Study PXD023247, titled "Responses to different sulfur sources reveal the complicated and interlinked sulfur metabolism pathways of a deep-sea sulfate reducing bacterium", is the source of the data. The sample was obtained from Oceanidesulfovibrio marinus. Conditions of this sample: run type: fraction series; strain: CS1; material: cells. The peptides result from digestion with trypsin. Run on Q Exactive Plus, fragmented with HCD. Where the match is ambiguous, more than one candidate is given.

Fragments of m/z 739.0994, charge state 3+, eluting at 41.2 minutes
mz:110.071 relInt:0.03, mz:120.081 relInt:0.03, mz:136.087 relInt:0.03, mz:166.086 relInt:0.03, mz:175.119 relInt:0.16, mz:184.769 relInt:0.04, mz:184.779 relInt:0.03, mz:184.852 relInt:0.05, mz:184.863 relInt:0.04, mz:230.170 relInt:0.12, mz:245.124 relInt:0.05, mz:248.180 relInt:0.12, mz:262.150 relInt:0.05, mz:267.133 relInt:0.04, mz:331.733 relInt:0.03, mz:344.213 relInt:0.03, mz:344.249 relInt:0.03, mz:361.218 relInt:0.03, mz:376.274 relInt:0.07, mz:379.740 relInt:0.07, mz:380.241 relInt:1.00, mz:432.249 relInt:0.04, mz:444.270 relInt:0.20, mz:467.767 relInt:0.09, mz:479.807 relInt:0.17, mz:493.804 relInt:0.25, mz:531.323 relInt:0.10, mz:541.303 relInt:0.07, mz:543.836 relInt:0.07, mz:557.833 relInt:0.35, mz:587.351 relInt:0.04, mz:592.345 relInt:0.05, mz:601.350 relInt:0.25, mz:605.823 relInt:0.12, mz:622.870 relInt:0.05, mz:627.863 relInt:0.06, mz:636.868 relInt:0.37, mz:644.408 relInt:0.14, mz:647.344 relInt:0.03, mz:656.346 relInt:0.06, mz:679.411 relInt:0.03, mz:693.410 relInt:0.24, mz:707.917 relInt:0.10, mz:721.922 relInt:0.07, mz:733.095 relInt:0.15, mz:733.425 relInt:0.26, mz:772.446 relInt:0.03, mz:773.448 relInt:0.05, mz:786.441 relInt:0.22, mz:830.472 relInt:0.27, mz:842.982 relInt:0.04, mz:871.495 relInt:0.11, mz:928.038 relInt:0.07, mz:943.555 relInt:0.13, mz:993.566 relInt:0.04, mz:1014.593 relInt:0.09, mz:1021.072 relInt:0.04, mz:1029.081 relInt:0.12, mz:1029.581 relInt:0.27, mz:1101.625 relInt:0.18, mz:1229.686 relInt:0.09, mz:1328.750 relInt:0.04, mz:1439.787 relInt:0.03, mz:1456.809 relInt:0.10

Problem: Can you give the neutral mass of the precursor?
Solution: Mass (neutral) 2214.276 Da, computed as (m/z − 1.00728) × 3.

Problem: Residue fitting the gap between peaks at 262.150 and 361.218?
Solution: Taking the difference yields 99.068, in agreement with valine (V), residue mass 99.068.

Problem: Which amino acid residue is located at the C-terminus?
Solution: Arginine (R).

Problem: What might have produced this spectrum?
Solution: [TMT6plex]-GK[TMT6plex]DQVQSALGEIGLVSR [very high, 99%]

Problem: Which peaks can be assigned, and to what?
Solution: 175.119 is y1; 230.170 is whole tag; 245.124 is y2-NH3; 262.150 is y2; 361.218 is y3; 380.241 is b3^2; 444.270 is b4^2; 493.804 is b5^2; 531.323 is y5; 557.833 is b6^2; 592.345 is b7-H2O^2; 601.350 is b7^2; 627.863 is b8-H2O^2; 636.868 is b8^2; 644.408 is y6; 693.410 is b9^2; 721.922 is b10^2; 733.095 is precursor-H2O^3; 733.425 is precursor-NH3^3; 773.448 is y7; 786.441 is b11^2; 830.472 is y8; 842.982 is b12^2; 871.495 is b13^2; 928.038 is b14^2; 943.555 is y9; 1014.593 is y10; 1101.625 is y11; 1229.686 is y12; 1328.750 is y13; 1439.787 is y14-NH3; 1456.809 is y14

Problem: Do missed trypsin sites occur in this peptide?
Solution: 1 missed: after K2.

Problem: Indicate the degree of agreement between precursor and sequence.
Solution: m/z calculated: 739.0985. Resulting error: +1.2 ppm.